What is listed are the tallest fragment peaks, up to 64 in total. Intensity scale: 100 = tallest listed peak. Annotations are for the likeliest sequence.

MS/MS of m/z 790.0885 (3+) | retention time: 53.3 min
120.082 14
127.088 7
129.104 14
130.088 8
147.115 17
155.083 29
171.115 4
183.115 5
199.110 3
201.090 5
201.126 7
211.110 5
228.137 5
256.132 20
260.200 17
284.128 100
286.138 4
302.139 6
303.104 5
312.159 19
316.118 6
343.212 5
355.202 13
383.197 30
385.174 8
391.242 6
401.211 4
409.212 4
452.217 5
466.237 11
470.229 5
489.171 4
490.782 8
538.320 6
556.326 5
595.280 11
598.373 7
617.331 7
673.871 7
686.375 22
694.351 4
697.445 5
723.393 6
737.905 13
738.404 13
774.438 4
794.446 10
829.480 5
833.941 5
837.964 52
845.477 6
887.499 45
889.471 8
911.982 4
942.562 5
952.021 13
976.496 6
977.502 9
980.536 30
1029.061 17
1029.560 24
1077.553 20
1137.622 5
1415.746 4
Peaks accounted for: 147.115 (y1 +K), 260.200 (y2 +L), 391.242 (y3 +M), 723.393 (y6 +ANF), 1077.553 (y10), 617.331 (y11^2+ +R), 673.871 (y12^2+ +L), 737.905 (y13^2+ +Q), 794.446 (y14^2+ +I), 837.964 (y15^2+ +S), 887.499 (y16^2+ +V), 952.021 (y17^2+ +E), 980.536 (y18^2+ +G), 1029.061 (y19^2+ +P), 211.110 (b2 +[Gln->pyro-Glu]-QV), 312.159 (b3 +T), 409.212 (b4 +P), 466.237 (b5 +G), 595.280 (b6 +E), 694.351 (b7 +V), 129.104 (y1-H2O), 130.088 (y1-NH3), 686.375 (b13-NH3^2+), 183.115 (a2), 127.088 (internal PG-CO), 155.083 (internal PG), 171.115 (internal TP-CO), 199.110 (internal TP), 201.090 (internal AE), 201.126 (internal VT), 256.132 (internal TPG), 284.128 (internal PGE), 355.202 (internal VTPG), 383.197 (internal PGEV), 385.174 (internal TPGE), 470.229 (internal PGEVS), 120.082 (F immonium), 738.404 (y13^2+ isotope), 1029.560 (y19^2+ isotope)
Rank 1: [Gln->pyro-Glu]-QVTPGEVSIQLRPGAEANFMLK, 99%
PTMs: cyclisation to pyroglutamate on the N-terminus | Molecular formula: C105H170N28O32S | Mass error: +7.6 ppm | Share of listed intensity explained: 83% | Cleavages seen: 15 of 21 | Organism: Homo sapiens | Residues the ladder does not order: Q1-V2, P13-E16, A17-F19

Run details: Taxonomy: Homo sapiens. For these spectra the fragmentation method was HCD.